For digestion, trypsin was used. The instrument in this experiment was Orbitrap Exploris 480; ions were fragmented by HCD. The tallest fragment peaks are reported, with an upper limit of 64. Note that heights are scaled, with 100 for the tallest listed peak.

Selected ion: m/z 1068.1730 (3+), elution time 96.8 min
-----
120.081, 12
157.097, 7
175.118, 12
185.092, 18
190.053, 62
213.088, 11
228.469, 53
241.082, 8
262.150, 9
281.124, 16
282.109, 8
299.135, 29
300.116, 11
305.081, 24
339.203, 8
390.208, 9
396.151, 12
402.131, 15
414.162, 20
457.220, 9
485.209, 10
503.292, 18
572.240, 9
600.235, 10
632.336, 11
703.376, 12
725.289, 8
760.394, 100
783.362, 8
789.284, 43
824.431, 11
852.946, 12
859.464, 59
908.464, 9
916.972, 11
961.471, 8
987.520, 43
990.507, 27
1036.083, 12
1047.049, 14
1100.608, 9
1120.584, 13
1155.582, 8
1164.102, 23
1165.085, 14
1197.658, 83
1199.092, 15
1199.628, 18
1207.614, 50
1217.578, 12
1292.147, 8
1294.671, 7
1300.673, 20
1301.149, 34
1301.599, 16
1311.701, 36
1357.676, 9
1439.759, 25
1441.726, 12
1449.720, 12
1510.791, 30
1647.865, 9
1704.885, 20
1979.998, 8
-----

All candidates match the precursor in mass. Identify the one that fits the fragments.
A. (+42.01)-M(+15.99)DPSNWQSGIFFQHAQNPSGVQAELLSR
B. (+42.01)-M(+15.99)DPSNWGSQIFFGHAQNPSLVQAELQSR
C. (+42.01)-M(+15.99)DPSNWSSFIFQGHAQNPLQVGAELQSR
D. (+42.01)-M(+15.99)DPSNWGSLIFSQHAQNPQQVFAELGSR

Selected: C, (+42.01)-M(+15.99)DPSNWSSFIFQGHAQNPLQVGAELQSR. Tally of matched b and y ions: 10 for A, 14 for B, 31 for C and 12 for D.

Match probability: 0.99
Annotated peaks: y1 at 175.118; y2 at 262.150; y3 at 390.208; y4 at 503.292; y5 at 632.336; y6 at 703.376; y7 at 760.394; y8 at 859.464; y9 at 987.520; y10 at 1100.608; y11 at 1197.658; y12 at 1311.701; y13 at 1439.759; y14 at 1510.791; y15 at 1647.865; y15²⁺ at 824.431; y16 at 1704.885; y16²⁺ at 852.946; y17²⁺ at 916.972; y18 at 1979.998; y18²⁺ at 990.507; y19²⁺ at 1047.049; y20²⁺ at 1120.584; y21²⁺ at 1164.102; y22²⁺ at 1207.614; y24²⁺ at 1357.676; y26²⁺ at 1449.720; b1 at 190.053; b2 at 305.081; b3 at 402.131; b6 at 789.284; y12-NH3 at 1294.671; y17-NH3²⁺ at 908.464; y21-NH3²⁺ at 1155.582; y22-NH3²⁺ at 1199.092; y23-NH3²⁺ at 1292.147; b2-CH4SO at 241.082; b6-CH4SO at 725.289; int(VG) at 157.097; int(PS) at 185.092; int(DP) at 213.088; int(PSN-H2O) at 281.124; int(PSN) at 299.135; int(PLQ) at 339.203; int(DPSN) at 414.162; immonium F at 120.081